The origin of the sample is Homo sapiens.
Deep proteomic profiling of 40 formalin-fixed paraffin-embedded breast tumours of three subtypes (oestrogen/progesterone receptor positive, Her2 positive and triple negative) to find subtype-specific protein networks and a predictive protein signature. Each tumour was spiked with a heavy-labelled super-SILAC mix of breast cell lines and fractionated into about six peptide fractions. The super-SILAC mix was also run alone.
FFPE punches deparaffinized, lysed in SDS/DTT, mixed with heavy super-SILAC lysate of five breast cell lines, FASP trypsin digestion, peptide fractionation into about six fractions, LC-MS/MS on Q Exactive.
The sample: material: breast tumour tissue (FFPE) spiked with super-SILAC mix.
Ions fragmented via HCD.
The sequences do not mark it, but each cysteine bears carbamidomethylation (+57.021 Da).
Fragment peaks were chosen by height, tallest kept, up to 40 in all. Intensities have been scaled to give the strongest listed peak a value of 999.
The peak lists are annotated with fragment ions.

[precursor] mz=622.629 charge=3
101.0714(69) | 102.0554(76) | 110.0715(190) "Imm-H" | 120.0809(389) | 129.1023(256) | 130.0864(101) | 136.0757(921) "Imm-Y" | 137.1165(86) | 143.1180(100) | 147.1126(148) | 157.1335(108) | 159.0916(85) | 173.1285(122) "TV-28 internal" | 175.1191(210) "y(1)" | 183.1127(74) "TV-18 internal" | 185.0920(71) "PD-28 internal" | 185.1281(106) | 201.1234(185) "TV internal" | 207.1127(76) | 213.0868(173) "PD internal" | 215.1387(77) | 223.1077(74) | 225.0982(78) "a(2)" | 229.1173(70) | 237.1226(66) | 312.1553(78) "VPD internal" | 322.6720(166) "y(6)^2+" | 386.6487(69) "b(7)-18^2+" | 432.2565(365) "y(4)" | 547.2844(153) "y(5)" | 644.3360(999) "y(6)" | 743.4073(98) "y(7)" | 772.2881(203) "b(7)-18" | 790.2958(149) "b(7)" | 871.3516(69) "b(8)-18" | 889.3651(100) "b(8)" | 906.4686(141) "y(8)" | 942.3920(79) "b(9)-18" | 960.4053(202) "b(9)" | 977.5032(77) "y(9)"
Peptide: N[+0.9840]HDGTYTVAYVPDVTGR
Confidence in the match: 99%
Alternative assignments: nothing close
Molecular formula: C81H120N22O29; Calculated mass: 1864.8592 Da; Intensity explained: 72%; Protein: Filamin-A (FLNA, P21333); Location: 1599-1615; Organism: Homo sapiens